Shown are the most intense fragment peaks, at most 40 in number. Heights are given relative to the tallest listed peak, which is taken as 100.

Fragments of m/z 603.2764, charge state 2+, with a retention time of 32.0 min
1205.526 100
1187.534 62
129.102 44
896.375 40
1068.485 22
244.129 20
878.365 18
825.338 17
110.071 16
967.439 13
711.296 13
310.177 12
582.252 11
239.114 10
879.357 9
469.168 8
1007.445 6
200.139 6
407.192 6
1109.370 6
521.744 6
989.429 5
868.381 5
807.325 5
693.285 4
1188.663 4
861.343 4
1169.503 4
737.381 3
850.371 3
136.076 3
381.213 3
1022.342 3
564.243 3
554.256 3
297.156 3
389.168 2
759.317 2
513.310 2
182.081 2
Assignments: y(1) at 182.08, y(2) at 310.18, y(3) at 381.21, y(6) at 737.38, y(8) at 967.44, y(9) at 1068.49, b(2) at 239.11, b(4) at 469.17, b(5) at 582.25, b(6) at 711.30, b(7) at 825.34, b(8) at 896.38, b(5)-H2O at 564.24, b(6)-H2O at 693.29, b(7)-H2O at 807.33, b(8)-H2O at 878.37, b(9)-NH3 at 1007.45, a(5) at 554.26, a(8) at 868.38, int. AK at 200.14, immonium H at 110.07, immonium Y at 136.08
Peptide: HTDDIENAKY
How sure: 0.99
Theoretical neutral mass: 1204.5360 Da; Error: +1.8 ppm; Share of listed intensity explained: 44%; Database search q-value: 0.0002; Order not shown by the fragments: none

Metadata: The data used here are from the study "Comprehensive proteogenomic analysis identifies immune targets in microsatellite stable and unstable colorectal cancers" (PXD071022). The sample analysed here came from Homo sapiens. No protease was used to prepare these peptides. Instrument of acquisition: Orbitrap Ascend.